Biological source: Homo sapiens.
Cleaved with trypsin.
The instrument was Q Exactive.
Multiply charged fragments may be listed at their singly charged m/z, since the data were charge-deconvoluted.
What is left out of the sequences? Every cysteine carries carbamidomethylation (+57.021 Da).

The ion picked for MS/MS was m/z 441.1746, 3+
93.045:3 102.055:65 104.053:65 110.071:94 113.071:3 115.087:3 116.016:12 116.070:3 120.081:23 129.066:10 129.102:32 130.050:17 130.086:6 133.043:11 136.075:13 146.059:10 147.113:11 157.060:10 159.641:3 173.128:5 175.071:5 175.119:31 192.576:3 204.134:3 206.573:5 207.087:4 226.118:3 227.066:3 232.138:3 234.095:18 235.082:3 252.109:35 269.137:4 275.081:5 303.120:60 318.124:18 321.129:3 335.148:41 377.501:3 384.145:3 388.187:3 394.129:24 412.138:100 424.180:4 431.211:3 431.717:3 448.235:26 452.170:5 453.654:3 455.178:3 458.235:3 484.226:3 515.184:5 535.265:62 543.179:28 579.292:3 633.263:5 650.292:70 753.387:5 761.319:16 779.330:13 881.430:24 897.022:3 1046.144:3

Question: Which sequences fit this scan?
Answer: HNCMEN(deam)SICR (prob. 99%)

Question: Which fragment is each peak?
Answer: 175.12 y1 +R; 335.15 y2 +C; 448.24 y3 +I; 535.27 y4 +S; 650.29 y5 +N(deam); 779.33 y6 +E; 252.11 b2 +HN; 412.14 b3 +C; 206.57 b3++; 543.18 b4 +M; 394.13 b6++ +EN(deam); 318.12 y2-NH3; 431.21 y3-NH3; 633.26 y5-NH3; 761.32 y6-H2O; 234.10 b2-H2O; 235.08 b2-NH3; 384.15 a3; 515.18 a4; 275.08 internal NC; 102.06 E immonium; 104.05 M immonium; 110.07 H immonium; 133.04 C(cam) immonium

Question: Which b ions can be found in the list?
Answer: b2, b3, b4 and b6.

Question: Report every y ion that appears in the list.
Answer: y1, y2, y3, y4, y5 and y6.

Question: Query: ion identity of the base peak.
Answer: m/z 412.138 is identified as b3, representing the first 3 residues (HNC), charge 1+.

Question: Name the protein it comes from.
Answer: Protein kinase C-binding protein NELL2 (NELL2, Q99435), residues 405 to 414.